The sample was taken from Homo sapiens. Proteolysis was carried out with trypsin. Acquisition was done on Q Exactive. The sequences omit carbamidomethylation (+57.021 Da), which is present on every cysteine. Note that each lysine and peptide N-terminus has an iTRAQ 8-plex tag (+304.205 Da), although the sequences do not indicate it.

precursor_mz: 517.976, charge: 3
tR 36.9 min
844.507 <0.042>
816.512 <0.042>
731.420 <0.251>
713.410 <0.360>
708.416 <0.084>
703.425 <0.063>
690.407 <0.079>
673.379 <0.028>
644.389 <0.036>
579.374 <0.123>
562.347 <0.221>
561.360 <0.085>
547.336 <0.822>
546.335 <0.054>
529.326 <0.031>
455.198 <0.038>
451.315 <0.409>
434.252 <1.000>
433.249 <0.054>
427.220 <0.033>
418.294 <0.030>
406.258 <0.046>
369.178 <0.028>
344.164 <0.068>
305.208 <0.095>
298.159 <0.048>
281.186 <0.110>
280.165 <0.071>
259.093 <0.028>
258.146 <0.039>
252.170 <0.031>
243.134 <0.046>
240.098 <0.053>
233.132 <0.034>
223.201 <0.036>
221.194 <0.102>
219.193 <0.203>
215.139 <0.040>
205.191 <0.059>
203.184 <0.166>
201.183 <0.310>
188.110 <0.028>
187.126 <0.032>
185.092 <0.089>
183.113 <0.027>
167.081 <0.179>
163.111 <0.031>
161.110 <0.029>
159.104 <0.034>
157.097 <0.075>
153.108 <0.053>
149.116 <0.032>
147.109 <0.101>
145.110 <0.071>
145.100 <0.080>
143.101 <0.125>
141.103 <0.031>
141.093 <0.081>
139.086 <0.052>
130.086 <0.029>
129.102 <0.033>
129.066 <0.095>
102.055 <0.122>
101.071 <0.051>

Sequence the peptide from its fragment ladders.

The neutral mass of the precursor (m/z 517.976, 3+) is 1550.906 Da.

y ladder (C-terminus first), start = water + proton (19.018):
y1 451.315: +432.297 = K(+304.21)
y2 579.374: +128.059 = Q
y3 708.416: +129.042 = E
Gap between the last y ion and the whole peptide (MH+): 843.50 = a stretch that the mass alone does not identify

b series, reading in from the N-terminus, initial value a proton (1.007):
b1 434.252: +433.245 = E with the terminal +304.21
b2 547.336: +113.084 = L/I
b3 644.389: +97.053 = P
b4 731.420: +87.031 = S
b5 844.507: +113.087 = L/I
Subtracting water and the last b ion from MH+: 689.40 = a stretch that the mass alone does not identify

The sequence assigned to this spectrum is ELPSLEQK, and its computed mass is 1550.913 Da. Caveat: nothing in these steps tells L from I.

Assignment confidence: confident
Explained peaks:
451.315	y(1)
579.374	y(2)
708.416	y(3)
434.252	b(1)
547.336	b(2)
644.389	b(3)
731.420	b(4)
844.507	b(5)
561.360	y(2)-H2O
562.347	y(2)-NH3
690.407	y(3)-H2O
529.326	b(2)-H2O
713.410	b(4)-H2O
406.258	a(1)
703.425	a(4)
816.512	a(5)
157.097	int(PS-CO)
167.081	int(PS-H2O)
185.092	int(PS)
215.139	int(LE-CO)
243.134	int(LE)
427.220	int(PSLE)
101.071	imm Q
102.055	imm E
305.208	cleaved tag